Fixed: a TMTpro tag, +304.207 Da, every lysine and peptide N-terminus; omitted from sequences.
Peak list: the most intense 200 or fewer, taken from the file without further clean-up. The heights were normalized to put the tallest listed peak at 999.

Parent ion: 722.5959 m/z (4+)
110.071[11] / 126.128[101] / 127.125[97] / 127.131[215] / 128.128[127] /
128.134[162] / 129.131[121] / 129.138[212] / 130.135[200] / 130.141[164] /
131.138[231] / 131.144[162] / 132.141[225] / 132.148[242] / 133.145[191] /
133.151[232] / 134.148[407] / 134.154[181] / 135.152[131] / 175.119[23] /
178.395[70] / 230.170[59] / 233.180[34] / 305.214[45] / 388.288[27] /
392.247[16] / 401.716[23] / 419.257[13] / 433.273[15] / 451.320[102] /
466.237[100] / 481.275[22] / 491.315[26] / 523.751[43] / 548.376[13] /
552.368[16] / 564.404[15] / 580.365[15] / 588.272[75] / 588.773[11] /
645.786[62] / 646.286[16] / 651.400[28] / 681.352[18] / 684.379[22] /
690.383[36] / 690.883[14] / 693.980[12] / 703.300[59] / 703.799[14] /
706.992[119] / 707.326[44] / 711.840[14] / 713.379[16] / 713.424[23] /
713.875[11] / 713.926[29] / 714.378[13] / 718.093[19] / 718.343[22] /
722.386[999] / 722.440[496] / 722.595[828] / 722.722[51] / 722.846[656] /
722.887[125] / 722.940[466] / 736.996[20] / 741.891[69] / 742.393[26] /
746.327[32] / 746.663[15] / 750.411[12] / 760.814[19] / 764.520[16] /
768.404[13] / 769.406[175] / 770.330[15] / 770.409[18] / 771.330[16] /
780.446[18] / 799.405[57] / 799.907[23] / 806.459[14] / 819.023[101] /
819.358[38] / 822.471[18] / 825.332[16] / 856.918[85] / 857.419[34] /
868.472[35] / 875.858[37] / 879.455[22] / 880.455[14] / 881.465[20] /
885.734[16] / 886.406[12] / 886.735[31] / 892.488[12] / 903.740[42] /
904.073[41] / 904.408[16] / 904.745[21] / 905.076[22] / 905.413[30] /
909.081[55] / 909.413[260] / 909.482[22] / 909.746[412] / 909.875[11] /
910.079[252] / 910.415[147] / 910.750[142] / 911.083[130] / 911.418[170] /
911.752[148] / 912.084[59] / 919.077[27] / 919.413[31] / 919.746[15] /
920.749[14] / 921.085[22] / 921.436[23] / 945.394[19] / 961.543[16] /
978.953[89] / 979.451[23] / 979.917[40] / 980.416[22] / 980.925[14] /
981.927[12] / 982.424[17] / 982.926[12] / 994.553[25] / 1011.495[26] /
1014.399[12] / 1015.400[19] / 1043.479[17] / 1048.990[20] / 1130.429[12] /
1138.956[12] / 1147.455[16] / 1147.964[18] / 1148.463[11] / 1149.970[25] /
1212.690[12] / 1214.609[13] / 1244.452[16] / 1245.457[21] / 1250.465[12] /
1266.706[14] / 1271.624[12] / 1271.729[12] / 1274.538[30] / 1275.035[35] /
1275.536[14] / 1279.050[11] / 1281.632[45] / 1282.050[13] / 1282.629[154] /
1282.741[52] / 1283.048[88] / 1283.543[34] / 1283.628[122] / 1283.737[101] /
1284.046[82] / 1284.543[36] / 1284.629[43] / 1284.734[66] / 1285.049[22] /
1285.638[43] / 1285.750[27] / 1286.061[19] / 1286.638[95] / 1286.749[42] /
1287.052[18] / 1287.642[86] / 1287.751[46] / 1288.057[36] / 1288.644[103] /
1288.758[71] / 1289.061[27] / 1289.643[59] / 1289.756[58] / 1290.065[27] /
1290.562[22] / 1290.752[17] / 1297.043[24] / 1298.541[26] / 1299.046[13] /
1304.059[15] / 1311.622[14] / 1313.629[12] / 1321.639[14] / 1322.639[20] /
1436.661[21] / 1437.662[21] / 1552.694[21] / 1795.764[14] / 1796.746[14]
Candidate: SVYDVLRTEDDDEDEEAEK with a sodium ion in place of a proton (+21.982 Da) (unlocalised)
Estimated confidence: fairly high, 90%
Protein: Eukaryotic translation initiation factor 4B (TIF3, P34167) | Taxon: Saccharomyces cerevisiae
Assigned peaks:
| m/z | ion |
|---|---|
| 126.128 | tag reporter |
| 127.125 | tag reporter |
| 127.131 | tag reporter |
| 128.128 | tag reporter |
| 128.134 | tag reporter |
| 129.131 | tag reporter |
| 129.138 | tag reporter |
| 130.135 | tag reporter |
| 130.141 | tag reporter |
| 131.138 | tag reporter |
| 131.144 | tag reporter |
| 132.141 | tag reporter |
| 132.148 | tag reporter |
| 133.145 | tag reporter |
| 133.151 | tag reporter |
| 134.148 | tag reporter |
| 134.154 | tag reporter |
| 135.152 | tag reporter |
| 305.214 | intact tag |
| 392.247 | b1 |
| 401.716 | y4^2 |
| 451.320 | y1 |
| 466.237 | y5^2 |
| 491.315 | b2 |
| 523.751 | y6^2 |
| 580.365 | y2 |
| 588.272 | y7^2 |
| 588.773 | y7^2 13C |
| 645.786 | y8^2 |
| 646.286 | y8^2 13C |
| 651.400 | y3 |
| 684.379 | b9^2 |
| 703.300 | y9^2 |
| 703.799 | y9^2 13C |
| 706.992 | y15^3 |
| 707.326 | y15^3 13C |
| 718.093 | prec-H2O^4 |
| 718.343 | prec-NH3^4 |
| 722.595 | prec^4 |
| 722.846 | prec^4 13C |
| 741.891 | b10^2 |
| 742.393 | b10^2 13C |
| 760.814 | y10^2 |
| 769.406 | b4 |
| 770.409 | b4 13C |
| 799.405 | b11^2 |
| 799.907 | b11^2 13C |
| 825.332 | y11^2 |
| 856.918 | b12^2 |
| 857.419 | b12^2 13C |
| 868.472 | b5 |
| 875.858 | y12^2 |
| 921.436 | b13^2 |
| 945.394 | y13-NH3^2 |
| 978.953 | b14^2 |
| 979.451 | b14^2 13C |
| 1043.479 | b15^2 |

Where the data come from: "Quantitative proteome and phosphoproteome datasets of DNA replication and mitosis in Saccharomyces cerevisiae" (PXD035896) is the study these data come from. Taxonomy: Saccharomyces cerevisiae. Recorded for this sample: strain: W303; material: cells; genotype: wild type; medium: YEPD (yeast extract, peptone, glucose); method: TMT isobaric labelling. Digestion protease: trypsin. Precursors were fragmented using HCD.